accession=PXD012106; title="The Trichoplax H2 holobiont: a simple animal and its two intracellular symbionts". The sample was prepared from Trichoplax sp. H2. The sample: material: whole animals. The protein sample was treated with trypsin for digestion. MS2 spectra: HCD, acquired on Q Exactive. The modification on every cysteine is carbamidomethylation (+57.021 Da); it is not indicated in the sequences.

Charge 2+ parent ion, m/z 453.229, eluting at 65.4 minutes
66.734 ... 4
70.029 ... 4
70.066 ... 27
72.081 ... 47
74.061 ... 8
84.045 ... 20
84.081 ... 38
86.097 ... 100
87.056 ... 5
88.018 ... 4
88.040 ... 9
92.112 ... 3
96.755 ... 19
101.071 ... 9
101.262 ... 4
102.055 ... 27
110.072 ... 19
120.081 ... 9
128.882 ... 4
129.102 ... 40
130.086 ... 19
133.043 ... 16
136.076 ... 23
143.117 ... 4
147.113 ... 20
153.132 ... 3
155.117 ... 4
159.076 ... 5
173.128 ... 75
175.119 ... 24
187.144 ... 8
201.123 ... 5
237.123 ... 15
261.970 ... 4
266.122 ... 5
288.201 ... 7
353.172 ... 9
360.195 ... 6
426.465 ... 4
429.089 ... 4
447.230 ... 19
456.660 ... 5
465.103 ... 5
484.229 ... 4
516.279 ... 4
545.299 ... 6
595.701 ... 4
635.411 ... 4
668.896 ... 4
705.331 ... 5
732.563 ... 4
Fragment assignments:
mz,ion
175.119,y_1+
288.201,y_2+
545.299,y_4+
705.331,y_5+
353.172,y_5++
201.123,b_2+
173.128,a_2+
84.045,imm. E-H2O
86.097,imm. L/I
101.071,imm. Q
102.055,imm. E
133.043,imm. C(cam)
Best match: SLCQEIR (confidence 80%)